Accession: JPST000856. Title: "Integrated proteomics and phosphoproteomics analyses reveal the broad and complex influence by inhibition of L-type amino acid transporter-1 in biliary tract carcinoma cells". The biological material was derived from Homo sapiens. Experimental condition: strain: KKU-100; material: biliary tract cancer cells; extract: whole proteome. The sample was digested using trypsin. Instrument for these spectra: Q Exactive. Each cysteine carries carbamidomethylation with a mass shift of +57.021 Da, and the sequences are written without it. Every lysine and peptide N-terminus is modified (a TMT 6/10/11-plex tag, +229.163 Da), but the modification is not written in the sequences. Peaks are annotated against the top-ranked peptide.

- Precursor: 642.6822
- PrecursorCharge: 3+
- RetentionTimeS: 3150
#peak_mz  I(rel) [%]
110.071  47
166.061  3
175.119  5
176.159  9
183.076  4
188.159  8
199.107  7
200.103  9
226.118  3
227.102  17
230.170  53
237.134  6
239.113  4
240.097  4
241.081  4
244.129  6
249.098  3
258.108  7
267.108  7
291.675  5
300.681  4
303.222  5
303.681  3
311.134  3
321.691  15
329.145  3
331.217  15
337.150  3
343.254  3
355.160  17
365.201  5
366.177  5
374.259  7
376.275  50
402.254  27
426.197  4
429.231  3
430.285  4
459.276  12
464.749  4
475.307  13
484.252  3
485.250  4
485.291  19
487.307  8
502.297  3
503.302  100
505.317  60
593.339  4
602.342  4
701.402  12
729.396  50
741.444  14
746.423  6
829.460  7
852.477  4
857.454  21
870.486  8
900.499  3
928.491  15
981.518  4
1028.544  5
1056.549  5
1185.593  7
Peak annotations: 376.28 -> y1 +K | 505.32 -> y2 +E | 321.69 -> y3²⁺ +H | 741.44 -> y4 +V | 870.49 -> y5 +E | 331.22 -> b1 +T | 402.25 -> b2 +A | 503.30 -> b3 +T | 729.40 -> b5 +PQ(+0.98) | 857.45 -> b6 +Q | 928.49 -> b7 +A | 1056.55 -> b8 +Q | 1185.59 -> b9 +E | 487.31 -> y2-H2O | 852.48 -> y5-H2O | 981.52 -> y6-NH3 | 485.29 -> b3-H2O | 303.22 -> a1 | 374.26 -> a2 | 475.31 -> a3 | 701.40 -> a5 | 829.46 -> a6 | 900.50 -> a7 | 199.11 -> int TP | 200.10 -> int QA | 227.10 -> int PQ(+0.98) | 237.13 -> int VH | 239.11 -> int HE-CO | 249.10 -> int HE-H2O | 258.11 -> int Q(+0.98)Q | 267.11 -> int HE | 329.15 -> int Q(+0.98)QA | 355.16 -> int PQ(+0.98)Q | 366.18 -> int EVH | 426.20 -> int PQ(+0.98)QA | 110.07 -> imm(H) | 230.17 -> tag ion
Best hit: TATPQ(+0.98)QAQEVHEK (confidence 98%)
Elemental formula: C77[13C]8H138N20[15N]2O28
Mass error: -0.6 ppm
Share of listed intensity explained: 84%
Bond coverage: 11 of 12
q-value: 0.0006
From protein: Triosephosphate isomerase (TPI1, P60174)
Location: 176-188
Protein's organism: Homo sapiens
Neutral mass: 1925.025 Da